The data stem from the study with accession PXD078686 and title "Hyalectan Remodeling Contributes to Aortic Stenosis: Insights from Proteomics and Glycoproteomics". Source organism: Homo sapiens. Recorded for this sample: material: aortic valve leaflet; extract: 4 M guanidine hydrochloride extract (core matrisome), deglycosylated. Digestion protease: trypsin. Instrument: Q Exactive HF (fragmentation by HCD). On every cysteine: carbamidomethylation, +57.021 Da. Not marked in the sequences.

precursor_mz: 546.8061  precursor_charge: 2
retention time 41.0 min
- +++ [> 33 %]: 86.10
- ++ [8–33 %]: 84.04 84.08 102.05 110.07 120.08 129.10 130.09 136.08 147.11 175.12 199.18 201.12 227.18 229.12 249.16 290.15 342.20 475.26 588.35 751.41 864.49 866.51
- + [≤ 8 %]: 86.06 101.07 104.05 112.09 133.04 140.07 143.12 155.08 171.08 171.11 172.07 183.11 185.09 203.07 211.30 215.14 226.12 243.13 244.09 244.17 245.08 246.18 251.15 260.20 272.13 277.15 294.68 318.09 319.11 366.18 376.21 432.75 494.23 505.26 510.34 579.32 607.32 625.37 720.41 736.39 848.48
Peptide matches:
1. DLLYIGKDR [very strong]
Molecular formula: C49H81N13O15; Taxon: Homo sapiens; Precursor neutral mass: 1091.598 Da; Residues whose order the peaks leave open: D1-L2, G6-K7
What each peak is: 175.12 y1, 290.15 y2, 475.26 y4, 588.35 y5, 294.68 y5^2+, 751.41 y6, 376.21 y6^2+, 864.49 y7, 432.75 y7^2+, 229.12 b2, 342.20 b3, 505.26 b4, 272.13 y2-18, 201.12 a2, 143.12 internal-IG-28, 171.11 internal-IG, 199.18 internal-LL-28, 227.18 internal-LL, 249.16 internal-LY-28, 277.15 internal-LY, 84.08 imm K-17, 86.10 imm L/I, 112.09 imm R-17, 136.08 imm Y